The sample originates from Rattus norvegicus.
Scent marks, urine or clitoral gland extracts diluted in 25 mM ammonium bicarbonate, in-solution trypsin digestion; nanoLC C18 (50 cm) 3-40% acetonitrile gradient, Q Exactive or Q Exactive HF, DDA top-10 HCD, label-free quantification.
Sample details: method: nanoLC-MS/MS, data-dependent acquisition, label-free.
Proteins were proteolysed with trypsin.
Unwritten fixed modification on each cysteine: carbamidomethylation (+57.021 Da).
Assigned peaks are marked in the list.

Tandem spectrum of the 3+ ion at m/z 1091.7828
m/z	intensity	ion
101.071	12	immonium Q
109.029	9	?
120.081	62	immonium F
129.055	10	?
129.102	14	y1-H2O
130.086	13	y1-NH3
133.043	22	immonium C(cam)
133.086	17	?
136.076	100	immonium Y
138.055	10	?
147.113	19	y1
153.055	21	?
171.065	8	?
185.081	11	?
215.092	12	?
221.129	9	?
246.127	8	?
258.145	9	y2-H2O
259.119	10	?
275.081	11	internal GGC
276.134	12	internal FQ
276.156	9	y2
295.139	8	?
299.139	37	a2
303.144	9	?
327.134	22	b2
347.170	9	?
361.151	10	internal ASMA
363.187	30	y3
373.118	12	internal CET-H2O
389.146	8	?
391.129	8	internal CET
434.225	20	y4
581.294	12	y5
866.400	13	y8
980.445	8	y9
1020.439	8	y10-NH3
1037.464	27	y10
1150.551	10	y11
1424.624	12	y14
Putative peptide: YYYNGASMACETFQYGGCLGNGNNFASEK
Conf.: highly likely, 90%
Matched intensity: 76%; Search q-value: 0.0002; Species: Rattus norvegicus